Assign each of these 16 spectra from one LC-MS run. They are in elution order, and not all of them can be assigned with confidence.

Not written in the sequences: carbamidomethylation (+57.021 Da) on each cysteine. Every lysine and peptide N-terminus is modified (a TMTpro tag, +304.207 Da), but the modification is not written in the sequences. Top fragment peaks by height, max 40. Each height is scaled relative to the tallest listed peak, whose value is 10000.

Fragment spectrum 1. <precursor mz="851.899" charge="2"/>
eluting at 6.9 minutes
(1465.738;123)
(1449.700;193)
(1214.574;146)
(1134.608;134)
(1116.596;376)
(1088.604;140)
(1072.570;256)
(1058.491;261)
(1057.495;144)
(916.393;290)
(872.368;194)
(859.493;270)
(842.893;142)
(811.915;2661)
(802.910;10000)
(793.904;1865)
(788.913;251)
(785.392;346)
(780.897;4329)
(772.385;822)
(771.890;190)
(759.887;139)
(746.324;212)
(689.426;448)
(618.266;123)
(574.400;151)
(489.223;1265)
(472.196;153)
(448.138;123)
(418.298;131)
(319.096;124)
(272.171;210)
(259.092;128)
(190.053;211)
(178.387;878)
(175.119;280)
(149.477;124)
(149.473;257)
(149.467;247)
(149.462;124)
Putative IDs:
- IRDTS[+79.9663]QEPCGR	65%
- IRDT[+79.9663]SQEPCGR	30%
Same sequence; the site is what is uncertain.
Source protein: Ankyrin-3 (Ank3, G5E8K5)
Marked peaks, taking the likeliest candidate:
175.12,y1
418.30,b1
472.20,y4-NH3
489.22,y4
574.40,b2
618.27,y5
689.43,b3
746.32,y6
802.91,parent-H3PO4++
842.89,parent-H2O++
859.49,b5-H3PO4
916.39,y8-H3PO4
1116.60,b7-H3PO4
1214.57,b7

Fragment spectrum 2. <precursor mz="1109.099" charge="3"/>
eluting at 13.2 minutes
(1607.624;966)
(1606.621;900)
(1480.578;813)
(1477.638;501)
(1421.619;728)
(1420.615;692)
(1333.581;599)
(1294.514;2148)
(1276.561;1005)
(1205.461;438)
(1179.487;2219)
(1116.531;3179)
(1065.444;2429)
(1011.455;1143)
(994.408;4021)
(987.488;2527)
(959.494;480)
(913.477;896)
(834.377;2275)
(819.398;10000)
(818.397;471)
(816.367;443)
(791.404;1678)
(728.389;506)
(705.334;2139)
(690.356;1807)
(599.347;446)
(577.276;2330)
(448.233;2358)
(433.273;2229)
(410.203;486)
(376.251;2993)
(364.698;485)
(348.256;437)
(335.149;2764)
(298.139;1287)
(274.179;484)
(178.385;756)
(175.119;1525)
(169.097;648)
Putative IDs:
- AGPCEPAECGSGGSGS[+79.9663]GEDNACEQELCR	70%
- AGPCEPAECGSGGS[+79.9663]GSGEDNACEQELCR	30%
Same sequence; the site is what is uncertain.
Source protein: Agrin (Agrn, A2ASQ1)
Marked peaks, taking the likeliest candidate:
169.10,int(PA)
175.12,y1
298.14,int(EPA)
335.15,y2
348.26,a1
376.25,b1
433.27,b2
448.23,y3
577.28,y4
690.36,b4
705.33,y5
791.40,a5
816.37,y6-H2O
819.40,b5
834.38,y6
959.49,a7
987.49,b7
994.41,y7
1065.44,y8
1116.53,b8
1179.49,y9
1276.56,b9
1294.51,y10
1333.58,b10
1420.62,b11
1421.62,b11 iso1
1477.64,b12
1480.58,y12
1606.62,y14-H3PO4
1607.62,y14-H3PO4 iso1

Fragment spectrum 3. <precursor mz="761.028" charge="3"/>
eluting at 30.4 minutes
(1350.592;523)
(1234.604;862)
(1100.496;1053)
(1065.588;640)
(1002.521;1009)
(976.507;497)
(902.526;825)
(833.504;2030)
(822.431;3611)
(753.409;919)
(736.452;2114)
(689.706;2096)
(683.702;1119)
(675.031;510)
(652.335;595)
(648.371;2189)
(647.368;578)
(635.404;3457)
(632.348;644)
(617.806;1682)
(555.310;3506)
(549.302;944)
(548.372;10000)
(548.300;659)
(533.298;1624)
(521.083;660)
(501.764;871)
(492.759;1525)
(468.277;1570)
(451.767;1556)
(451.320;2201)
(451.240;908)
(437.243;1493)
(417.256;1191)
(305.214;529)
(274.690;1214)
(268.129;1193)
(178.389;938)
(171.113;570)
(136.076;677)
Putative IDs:
- YSPTS[+79.9663]PTYS[+79.9663]PTSPK	98%
Modified residues: phosphorylation on S5 and phosphorylation on S9 | Source protein: DNA-directed RNA polymerase II subunit RPB1 (Polr2a, P08775) | Residues whose order the peaks leave open: P3-T4, S5-S9
Marked peaks:
136.08,immonium Y
274.69,y2++
305.21,whole tag
417.26,y5++
451.32,y1
451.77,y6-H3PO4++
468.28,b1
533.30,y7-H3PO4++
548.37,y2
555.31,b2
632.35,y9-H3PO4++
635.40,y3
736.45,y4
753.41,b4
822.43,b5-H3PO4
833.50,y5
902.53,y6-H3PO4
1065.59,y7-H3PO4
1100.50,b7-H2O
1350.59,b9-H3PO4

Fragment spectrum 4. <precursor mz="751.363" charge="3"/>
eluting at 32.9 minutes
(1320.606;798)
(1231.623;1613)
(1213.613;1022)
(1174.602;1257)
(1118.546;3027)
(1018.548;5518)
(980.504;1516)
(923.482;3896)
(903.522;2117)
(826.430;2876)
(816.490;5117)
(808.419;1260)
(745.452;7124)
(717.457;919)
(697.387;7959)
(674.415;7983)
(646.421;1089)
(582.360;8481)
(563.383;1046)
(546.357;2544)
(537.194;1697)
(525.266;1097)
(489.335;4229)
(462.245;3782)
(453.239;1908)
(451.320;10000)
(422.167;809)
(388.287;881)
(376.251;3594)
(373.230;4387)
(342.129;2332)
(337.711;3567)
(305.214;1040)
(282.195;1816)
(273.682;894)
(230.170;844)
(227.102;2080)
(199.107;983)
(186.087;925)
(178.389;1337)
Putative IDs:
- ALGQAASDSS[+79.9663]GPEDMK	70%
- ALGQAASDS[+79.9663]SGPEDMK	30%
Same sequence; the site is what is uncertain.
Source protein: BOS complex subunit NOMO1 (Nomo1, Q6GQT9)
Marked peaks, taking the likeliest candidate:
186.09,int(GQ)
199.11,int(PE-CO)
227.10,int(PE)
305.21,whole tag
342.13,int(PED)
376.25,b1
451.32,y1
453.24,y5-H2O++
462.25,y5++
489.34,b2
525.27,y7-H3PO4++
546.36,b3
582.36,y2
646.42,a4
674.42,b4
697.39,y3
717.46,a5
745.45,b5
808.42,y4-H2O
816.49,b6
826.43,y4
903.52,b7
923.48,y5
980.50,y6
1018.55,b8
1174.60,b10-H3PO4
1231.62,b11-H3PO4

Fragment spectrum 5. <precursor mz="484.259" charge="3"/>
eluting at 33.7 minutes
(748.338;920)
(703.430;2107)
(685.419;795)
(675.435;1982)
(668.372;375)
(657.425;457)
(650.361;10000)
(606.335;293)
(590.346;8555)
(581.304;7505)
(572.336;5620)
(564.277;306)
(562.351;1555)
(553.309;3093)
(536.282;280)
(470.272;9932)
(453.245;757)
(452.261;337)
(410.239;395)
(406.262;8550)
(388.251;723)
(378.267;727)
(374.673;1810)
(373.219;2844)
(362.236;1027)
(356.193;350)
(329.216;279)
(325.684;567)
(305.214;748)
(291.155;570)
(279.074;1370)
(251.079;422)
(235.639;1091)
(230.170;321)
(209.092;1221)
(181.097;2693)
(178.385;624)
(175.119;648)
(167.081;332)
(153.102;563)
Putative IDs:
- TPSLPT[+79.9663]PPTR	99%
Modified residues: phosphorylation on T6 | Source protein: Microtubule-associated protein tau (Mapt, P10637) | Residues whose order the peaks leave open: P2-S3, P5-T6, P8-T9
Marked peaks:
175.12,y1
235.64,y4++
251.08,int(PT[+79.9663]-CO)
279.07,int(PT[+79.9663])
305.21,whole tag
325.68,y6-H3PO4++
356.19,y3-NH3
373.22,y3
374.67,y6++
378.27,a1
406.26,b1
452.26,y4-H2O
453.25,y4-NH3
470.27,y4
553.31,y5-H3PO4
562.35,a3
572.34,b3-H2O
590.35,b3
650.36,y6-H3PO4
675.44,a4
685.42,b4-H2O
703.43,b4
748.34,y6

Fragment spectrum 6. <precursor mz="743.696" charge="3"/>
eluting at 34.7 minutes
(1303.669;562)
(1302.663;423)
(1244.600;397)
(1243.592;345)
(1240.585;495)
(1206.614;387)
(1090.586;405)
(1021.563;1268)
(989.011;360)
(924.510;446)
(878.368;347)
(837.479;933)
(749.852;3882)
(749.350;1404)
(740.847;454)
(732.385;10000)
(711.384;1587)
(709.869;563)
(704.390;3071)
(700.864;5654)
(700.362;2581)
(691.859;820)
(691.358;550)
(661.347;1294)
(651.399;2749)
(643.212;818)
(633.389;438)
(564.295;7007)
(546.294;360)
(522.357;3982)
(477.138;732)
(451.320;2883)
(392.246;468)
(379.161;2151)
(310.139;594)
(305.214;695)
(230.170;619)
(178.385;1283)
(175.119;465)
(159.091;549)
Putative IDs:
- SGDPAPPDS[+79.9663]PSWEAK	99%
Modified residues: phosphorylation on S9 | Source protein: Splicing factor, arginine/serine-rich 19 (Scaf1, Q5U4C3) | Residues whose order the peaks leave open: G2-D3, P6-S9
Marked peaks:
159.09,immonium W
305.21,whole tag
310.14,int(PPD)
392.25,b1
451.32,y1
477.14,int(PPDS[+79.9663])
522.36,y2
564.30,b3
633.39,y3-H2O
651.40,y3
661.35,b4
700.36,y10-H3PO4++
704.39,a5
732.39,b5
749.35,y10++
837.48,y4
924.51,y5
1021.56,y6
1090.59,y7-H3PO4
1302.66,y9-H3PO4
1303.67,y9-H3PO4 iso1

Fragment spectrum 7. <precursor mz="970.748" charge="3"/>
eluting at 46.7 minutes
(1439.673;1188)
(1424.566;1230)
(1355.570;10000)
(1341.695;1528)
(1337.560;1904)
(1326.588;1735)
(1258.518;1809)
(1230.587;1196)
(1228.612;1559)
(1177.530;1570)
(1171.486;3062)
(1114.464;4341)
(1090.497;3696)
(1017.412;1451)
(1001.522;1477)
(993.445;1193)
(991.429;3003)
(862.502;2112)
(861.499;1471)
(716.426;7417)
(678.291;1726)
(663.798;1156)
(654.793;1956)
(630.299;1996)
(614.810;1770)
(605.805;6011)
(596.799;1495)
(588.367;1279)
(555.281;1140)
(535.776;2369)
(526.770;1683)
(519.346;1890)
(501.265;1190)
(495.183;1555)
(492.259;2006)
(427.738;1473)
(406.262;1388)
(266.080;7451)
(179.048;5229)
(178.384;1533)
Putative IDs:
- TLS[+79.9663]QSS[+79.9663]ESGTLPSGPPGHTMEVSC	30%
- TLS[+79.9663]QSSES[+79.9663]GTLPSGPPGHTMEVSC	20%
- TLS[+79.9663]QS[+79.9663]SESGTLPSGPPGHTMEVSC	20%
Same sequence; the site is what is uncertain.
Marked peaks, taking the likeliest candidate:
179.05,y1
266.08,y2
406.26,b1
519.35,b2
588.37,b3-H3PO4
678.29,y13++
716.43,b4-H3PO4
1017.41,y9
1114.46,y10
1171.49,y11
1258.52,y12
1337.56,y13-H2O
1355.57,y13
1424.57,b10-H2O

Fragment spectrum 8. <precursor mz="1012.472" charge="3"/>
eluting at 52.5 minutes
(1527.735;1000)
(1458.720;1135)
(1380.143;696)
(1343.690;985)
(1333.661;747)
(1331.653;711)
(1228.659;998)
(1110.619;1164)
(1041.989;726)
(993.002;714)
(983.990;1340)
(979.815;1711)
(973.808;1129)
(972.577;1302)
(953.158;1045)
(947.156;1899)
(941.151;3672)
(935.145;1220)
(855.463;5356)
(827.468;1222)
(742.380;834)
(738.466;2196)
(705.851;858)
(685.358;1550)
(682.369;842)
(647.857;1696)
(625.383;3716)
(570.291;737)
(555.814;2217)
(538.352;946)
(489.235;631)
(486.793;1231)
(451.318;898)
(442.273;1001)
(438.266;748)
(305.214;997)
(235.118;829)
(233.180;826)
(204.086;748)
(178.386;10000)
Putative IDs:
- HQDGLPYIDDS[+79.9663]PSSS[+79.9663]PHLSSK	80%
- HQDGLPYIDDS[+79.9663]PS[+79.9663]SSPHLSSK	5%
- HQDGLPYIDDS[+79.9663]PSS[+79.9663]SPHLSSK	5%
Same sequence; the site is what is uncertain.
Source protein: Breakpoint cluster region protein (Bcr, Q6PAJ1)
Marked peaks, taking the likeliest candidate:
235.12,int(PH)
305.21,whole tag
438.27,y5++
442.27,b1
451.32,y1
486.79,y6++
489.24,int(PYID)
538.35,y2
570.29,y7++
625.38,y3
685.36,b3
705.85,y10++
738.47,y4
742.38,b4
827.47,a5
855.46,b5
972.58,y6
979.82,parent-H3PO4+++
1041.99,y16-H3PO4++
1228.66,b8
1343.69,b9
1458.72,b10
1527.74,b11-H3PO4

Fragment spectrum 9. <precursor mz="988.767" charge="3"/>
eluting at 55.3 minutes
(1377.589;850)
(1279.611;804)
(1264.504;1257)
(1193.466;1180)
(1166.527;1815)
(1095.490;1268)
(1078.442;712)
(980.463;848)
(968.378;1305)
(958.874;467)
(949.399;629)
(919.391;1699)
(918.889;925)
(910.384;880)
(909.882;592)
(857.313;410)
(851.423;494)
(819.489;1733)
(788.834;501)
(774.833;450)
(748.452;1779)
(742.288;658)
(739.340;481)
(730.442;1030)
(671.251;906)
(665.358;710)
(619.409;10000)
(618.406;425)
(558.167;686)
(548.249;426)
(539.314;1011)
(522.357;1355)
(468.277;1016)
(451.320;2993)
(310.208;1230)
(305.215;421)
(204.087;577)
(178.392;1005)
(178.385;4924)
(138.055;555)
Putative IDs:
- YAGS[+79.9663]GEEDALS[+79.9663]EEDDLAEPAK	99%
Modified residues: phosphorylation on S4 and phosphorylation on S11 | Source protein: Terminal uridylyltransferase 7 (Tut7, Q5BLK4) | Residues whose order the peaks leave open: G3-E6, S11-L16
Marked peaks:
305.22,whole tag
310.21,y3++
451.32,y1
468.28,b1
522.36,y2
539.31,b2
619.41,y3
665.36,b4-H3PO4
730.44,y4-H2O
748.45,y4
819.49,y5
851.42,b6-H3PO4
949.40,b6
980.46,b7-H3PO4
1078.44,b7
1095.49,b8-H3PO4
1166.53,b9-H3PO4
1193.47,b8
1264.50,b9
1279.61,b10-H3PO4
1377.59,b10

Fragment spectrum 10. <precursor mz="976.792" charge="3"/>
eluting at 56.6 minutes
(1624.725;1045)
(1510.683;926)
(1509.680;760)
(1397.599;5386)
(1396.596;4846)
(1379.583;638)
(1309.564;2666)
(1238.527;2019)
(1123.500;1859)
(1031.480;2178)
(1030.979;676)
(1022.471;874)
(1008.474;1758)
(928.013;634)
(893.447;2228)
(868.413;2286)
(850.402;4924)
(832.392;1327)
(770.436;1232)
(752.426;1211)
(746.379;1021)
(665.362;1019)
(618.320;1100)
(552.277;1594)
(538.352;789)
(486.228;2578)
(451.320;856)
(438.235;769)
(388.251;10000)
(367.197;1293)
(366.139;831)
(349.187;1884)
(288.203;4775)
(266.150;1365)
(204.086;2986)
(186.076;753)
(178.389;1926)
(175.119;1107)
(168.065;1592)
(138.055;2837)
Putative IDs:
- T[+79.9663]PPSTPPATANLSADDDFQNTDLR	98%
Modified residues: phosphorylation on T1 | Source protein: Deoxynucleoside triphosphate triphosphohydrolase SAMHD1 (Samhd1, Q60710) | Residues whose order the peaks leave open: P2-T5, P6-N11, N20-D22
Marked peaks:
175.12,y1
266.15,int(PPA)
288.20,y2
367.20,int(TPPA)
438.24,int(PPATA)
486.23,b1
552.28,int(PPATAN)
618.32,y5
746.38,y6
770.44,b5-H3PO4
850.40,b5-H2O
868.41,b5
893.45,y7
1008.47,y8
1022.47,y19-NH3++
1030.98,y19++
1123.50,y9
1238.53,y10
1309.56,y11
1396.60,y12
1397.60,y12 iso1
1509.68,y13
1510.68,y13 iso1

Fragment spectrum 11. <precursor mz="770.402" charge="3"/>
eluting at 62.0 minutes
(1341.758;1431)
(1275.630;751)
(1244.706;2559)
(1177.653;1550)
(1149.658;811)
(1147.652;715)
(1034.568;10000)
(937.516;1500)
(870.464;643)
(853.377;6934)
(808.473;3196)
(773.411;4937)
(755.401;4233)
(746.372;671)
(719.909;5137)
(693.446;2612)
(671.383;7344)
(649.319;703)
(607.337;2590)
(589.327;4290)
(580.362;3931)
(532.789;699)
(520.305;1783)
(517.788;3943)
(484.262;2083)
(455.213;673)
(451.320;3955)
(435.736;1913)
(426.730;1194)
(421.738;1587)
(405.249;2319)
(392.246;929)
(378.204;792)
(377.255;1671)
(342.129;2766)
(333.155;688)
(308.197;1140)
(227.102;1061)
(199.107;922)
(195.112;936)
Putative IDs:
- SQS[+79.9663]PSPPPLPEDLEK	90%
- SQSPS[+79.9663]PPPLPEDLEK	5%
Same sequence; the site is what is uncertain.
Modified residues: phosphorylation on S3 | Source protein: Apoptotic chromatin condensation inducer in the nucleus (Acin1, Q9JIX8) | Residues whose order the peaks leave open: S3-S5
Marked peaks, taking the likeliest candidate:
195.11,int(PP)
199.11,int(PE-CO)
227.10,int(PE)
308.20,int(PPL)
342.13,int(PED)
392.25,b1
405.25,int(PPPL)
451.32,y1
455.21,int(LPED)
517.79,y6++
520.31,b2
580.36,y2
589.33,b3-H3PO4
649.32,int(PPLPED)
671.38,y9++
693.45,y3
719.91,y10++
773.41,b5-H3PO4
808.47,y4
853.38,b5-H2O
870.46,b6-H3PO4
937.52,y5
1034.57,y6
1147.65,y7
1177.65,b9-H3PO4
1244.71,y8
1275.63,b9
1341.76,y9

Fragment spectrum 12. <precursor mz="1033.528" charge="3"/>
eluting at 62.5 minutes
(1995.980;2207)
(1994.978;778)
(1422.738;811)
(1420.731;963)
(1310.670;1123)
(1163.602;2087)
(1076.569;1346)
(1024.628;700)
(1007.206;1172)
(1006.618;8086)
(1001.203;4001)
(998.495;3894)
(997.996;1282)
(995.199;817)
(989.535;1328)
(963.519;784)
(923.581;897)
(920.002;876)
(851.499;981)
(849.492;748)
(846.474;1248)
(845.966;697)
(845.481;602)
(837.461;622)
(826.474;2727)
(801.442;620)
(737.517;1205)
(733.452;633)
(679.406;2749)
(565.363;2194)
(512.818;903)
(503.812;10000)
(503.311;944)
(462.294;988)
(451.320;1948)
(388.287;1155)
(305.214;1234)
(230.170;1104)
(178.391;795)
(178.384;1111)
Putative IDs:
- KGET[+79.9663]PPSGTSSAFSSYFNNK	35%
- KGETPPSGTS[+79.9663]SAFSSYFNNK	20%
- KGETPPS[+79.9663]GTSSAFSSYFNNK	20%
- KGETPPSGTSS[+79.9663]AFSSYFNNK	15%
Same sequence; the site is what is uncertain.
Source protein: Disabled homolog 2 (Dab2, P98078)
Marked peaks, taking the likeliest candidate:
305.21,whole tag
451.32,y1
462.29,b3++
503.81,b4-H3PO4++
565.36,y2
679.41,y3
737.52,b1
826.47,y4
845.97,b12-H3PO4++
846.47,b12-H3PO4++ iso1
923.58,b3
989.54,y5
998.00,y16++
1006.62,b4-H3PO4
1076.57,y6
1163.60,y7
1310.67,y8
1994.98,y16

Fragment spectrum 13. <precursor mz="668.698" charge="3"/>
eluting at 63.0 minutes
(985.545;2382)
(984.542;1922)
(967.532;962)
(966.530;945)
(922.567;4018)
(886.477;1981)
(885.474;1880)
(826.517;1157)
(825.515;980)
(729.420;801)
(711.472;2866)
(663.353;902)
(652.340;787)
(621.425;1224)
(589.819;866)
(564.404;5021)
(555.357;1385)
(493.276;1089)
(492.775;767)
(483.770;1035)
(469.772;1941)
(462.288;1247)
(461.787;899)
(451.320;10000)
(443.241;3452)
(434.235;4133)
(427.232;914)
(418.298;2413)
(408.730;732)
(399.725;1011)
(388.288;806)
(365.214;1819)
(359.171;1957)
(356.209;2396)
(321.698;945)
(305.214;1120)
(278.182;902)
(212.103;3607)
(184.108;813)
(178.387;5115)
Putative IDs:
- LHSSS[+79.9663]SVPNFLK	50%
- LHSSSS[+79.9663]VPNFLK	35%
- LHSS[+79.9663]SSVPNFLK	10%
Same sequence; the site is what is uncertain.
Source protein: TBC1 domain family member 1 (Tbc1d1, Q60949)
Marked peaks, taking the likeliest candidate:
184.11,int(PN-CO)
212.10,int(PN)
278.18,b2++
305.21,whole tag
321.70,b3++
356.21,b4-H2O++
359.17,int(PNF)
365.21,b4++
399.73,b5-H3PO4++
418.30,b1
443.24,b6-H3PO4++
451.32,y1
461.79,y5++
492.78,b7-H3PO4++
555.36,b2
564.40,y2
711.47,y3
729.42,b4
825.52,y4
885.47,b6-H3PO4
886.48,b6-H3PO4 iso1
922.57,y5
984.54,b7-H3PO4
985.55,b7-H3PO4 iso1

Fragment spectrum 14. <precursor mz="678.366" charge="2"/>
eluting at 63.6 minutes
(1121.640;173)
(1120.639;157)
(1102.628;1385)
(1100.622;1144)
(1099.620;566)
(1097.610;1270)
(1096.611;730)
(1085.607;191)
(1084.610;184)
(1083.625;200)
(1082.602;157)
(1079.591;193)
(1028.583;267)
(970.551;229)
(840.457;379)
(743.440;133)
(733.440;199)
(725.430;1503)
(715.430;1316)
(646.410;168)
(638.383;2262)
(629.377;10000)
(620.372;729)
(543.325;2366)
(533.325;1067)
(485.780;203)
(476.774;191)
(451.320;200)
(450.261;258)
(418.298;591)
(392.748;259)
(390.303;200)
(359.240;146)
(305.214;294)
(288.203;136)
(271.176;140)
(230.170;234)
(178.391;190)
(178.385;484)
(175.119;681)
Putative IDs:
- IDIS[+79.9663]PSALR	95%
Modified residues: phosphorylation on S4 | Source protein: Bcl-2-associated transcription factor 1 (Bclaf1, Q8K019) | Residues whose order the peaks leave open: P5-S6
Marked peaks:
175.12,y1
271.18,y2-NH3
288.20,y2
305.21,whole tag
359.24,y3
390.30,a1
418.30,b1
533.33,b2
543.33,y5
629.38,parent-H3PO4++
646.41,b3
715.43,b4-H3PO4
725.43,y7-H3PO4
840.46,y8-H3PO4
970.55,b7-H3PO4

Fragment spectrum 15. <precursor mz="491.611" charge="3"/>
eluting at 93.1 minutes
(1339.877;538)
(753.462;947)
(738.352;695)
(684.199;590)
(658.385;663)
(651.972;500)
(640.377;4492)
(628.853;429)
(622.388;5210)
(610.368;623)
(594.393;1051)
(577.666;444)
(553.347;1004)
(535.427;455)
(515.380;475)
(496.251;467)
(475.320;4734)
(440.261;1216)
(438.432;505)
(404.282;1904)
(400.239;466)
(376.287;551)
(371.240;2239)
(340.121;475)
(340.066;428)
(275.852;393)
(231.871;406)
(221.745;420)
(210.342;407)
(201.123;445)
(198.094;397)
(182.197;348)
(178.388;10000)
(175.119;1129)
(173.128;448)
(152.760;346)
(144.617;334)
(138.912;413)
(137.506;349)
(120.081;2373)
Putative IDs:
- VAFISLS[+79.9663]PVR	99%
Modified residues: phosphorylation on S7 | Source protein: Ubinuclein-2 (Ubn2, Q80WC1) | Residues whose order the peaks leave open: S5-S7, P8-V9
Marked peaks:
120.08,immonium F
173.13,int(IS-CO)
175.12,y1
201.12,int(IS)
371.24,y3
376.29,a1
404.28,b1
440.26,y4-H3PO4
475.32,b2
553.35,y5-H3PO4
594.39,a3
622.39,b3
640.38,y6-H3PO4
738.35,y6
753.46,y7-H3PO4

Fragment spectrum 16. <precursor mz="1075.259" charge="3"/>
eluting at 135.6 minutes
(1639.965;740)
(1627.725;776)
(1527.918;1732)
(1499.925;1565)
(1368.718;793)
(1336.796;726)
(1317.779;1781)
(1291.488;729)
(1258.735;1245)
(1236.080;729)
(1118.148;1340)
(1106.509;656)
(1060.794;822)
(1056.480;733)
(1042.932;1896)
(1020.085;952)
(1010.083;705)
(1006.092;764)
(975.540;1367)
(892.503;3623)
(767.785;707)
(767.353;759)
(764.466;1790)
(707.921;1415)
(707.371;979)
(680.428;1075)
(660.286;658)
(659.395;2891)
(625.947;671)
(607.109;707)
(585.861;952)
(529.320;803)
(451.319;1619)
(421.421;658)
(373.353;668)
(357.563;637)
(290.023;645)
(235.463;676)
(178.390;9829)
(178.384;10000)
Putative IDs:
- ERPISLGIFPLPAGDGLLT[+79.9663]PDTQK	90%
Modified residues: phosphorylation on T19 | Source protein: C-Jun-amino-terminal kinase-interacting protein 4 (Spag9, Q58A65) | Residues whose order the peaks leave open: E1-G7, P12-T19, P20-D21, T22-Q23
Marked peaks:
451.32,y1
529.32,b7++
585.86,b8++
659.40,b9++
680.43,y3
707.92,b10++
764.47,b11++
892.50,y5
975.54,y6-H3PO4
1258.74,y9-H3PO4
1317.78,b9
1499.93,a11
1527.92,b11

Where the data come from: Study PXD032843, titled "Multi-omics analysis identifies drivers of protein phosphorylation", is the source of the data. Source organism: Mus musculus. Urea lysis, reduction/alkylation, Lys-C/trypsin digestion, TMT16plex (heart, kidney) or TMT11plex (liver) labelling with pooled reference channel, Fe-NTA phosphopeptide enrichment; nanoLC on Orbitrap Eclipse/Lumos, SPS-MS3, FAIMS. Recorded for this sample: strain: Collaborative Cross strains (mixed in multiplex); material: kidney; treatment: fasted 6 hours; extract: Fe-NTA phosphopeptide enrichment; multiplexed samples: male and female mice of 58 Collaborative Cross strains plus pooled reference. Digested with trypsin. Precursor fragmentation: HCD.